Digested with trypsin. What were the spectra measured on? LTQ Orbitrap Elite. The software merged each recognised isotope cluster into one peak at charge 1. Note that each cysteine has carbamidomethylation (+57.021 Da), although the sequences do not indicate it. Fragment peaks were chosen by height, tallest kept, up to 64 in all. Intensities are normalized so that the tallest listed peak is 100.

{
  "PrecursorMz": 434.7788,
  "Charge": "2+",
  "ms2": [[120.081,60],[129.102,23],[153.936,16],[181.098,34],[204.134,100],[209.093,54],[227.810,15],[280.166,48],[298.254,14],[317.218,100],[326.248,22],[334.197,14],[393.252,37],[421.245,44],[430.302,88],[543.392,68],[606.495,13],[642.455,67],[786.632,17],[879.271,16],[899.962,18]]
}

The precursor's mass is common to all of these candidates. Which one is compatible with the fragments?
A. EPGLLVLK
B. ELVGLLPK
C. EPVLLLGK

Candidate C. Matched b and y fragment ions: 1 for A, 0 for B and 5 for C.

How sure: 0.99
Matched peaks: 129.102 (y1-H2O) | 204.134 (y2) | 209.093 (b2-H2O) | 317.218 (y3) | 421.245 (b4-H2O) | 430.302 (y4) | 543.392 (y5) | 642.455 (y6)